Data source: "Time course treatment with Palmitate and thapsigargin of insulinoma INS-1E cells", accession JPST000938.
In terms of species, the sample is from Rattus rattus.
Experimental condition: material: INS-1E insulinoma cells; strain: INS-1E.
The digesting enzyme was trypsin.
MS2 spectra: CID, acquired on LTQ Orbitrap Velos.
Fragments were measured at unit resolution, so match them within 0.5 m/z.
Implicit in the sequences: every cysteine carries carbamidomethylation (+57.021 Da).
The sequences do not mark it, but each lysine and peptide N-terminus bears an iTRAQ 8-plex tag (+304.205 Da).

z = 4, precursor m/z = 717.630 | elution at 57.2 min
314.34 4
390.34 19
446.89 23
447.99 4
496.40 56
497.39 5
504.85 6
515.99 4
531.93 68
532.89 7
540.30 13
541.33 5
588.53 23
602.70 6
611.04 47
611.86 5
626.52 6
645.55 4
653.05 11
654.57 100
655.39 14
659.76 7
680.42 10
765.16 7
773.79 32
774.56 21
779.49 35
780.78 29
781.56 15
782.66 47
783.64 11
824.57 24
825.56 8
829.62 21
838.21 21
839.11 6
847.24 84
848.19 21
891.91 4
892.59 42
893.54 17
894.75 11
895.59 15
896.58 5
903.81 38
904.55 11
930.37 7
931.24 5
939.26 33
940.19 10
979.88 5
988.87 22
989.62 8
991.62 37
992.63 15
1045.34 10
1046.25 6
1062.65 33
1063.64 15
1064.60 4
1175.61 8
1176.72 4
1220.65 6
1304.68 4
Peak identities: 390.34: b4^2; 446.89: b5^2; 496.40: b6^2; 504.85: y9^2; 531.93: b7^2; 540.30: y4; 541.33: y4 M+1; 588.53: b8^2; 611.04: y11^2; 645.55: y12-H2O^2; 653.05: b9^2; 654.57: y12^2; 680.42: b3; 779.49: b4; 782.66: y14^2; 824.57: y7 or b12^2; 838.21: y15-H2O^2; 847.24: y15^2; 892.59: b5; 893.54: b5 M+1; 895.59: y8; 896.58: y8 M+1; 903.81: y16^2; 939.26: y17^2; 988.87: y18^2; 991.62: b6; 992.63: b6 M+1; 1045.34: y19^2; 1062.65: b7; 1063.64: b7 M+1; 1175.61: b8; 1176.72: b8 M+1; 1220.65: y11; 1304.68: b9
Proposed peptide: TCNVLVALEQQSPDIAQGVHLDR (99%)
Mods: only the fixed ones; Molecular formula: C115[13C]7H203N36[15N]O40S; Calculated mass: 2866.4914 Da; Bonds covered: 12 of 22; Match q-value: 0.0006; Precursor neutral mass: 2866.491 Da; Order not fixed by the main ion series: T1-N3, P13-D14, A16-V19, H20-R23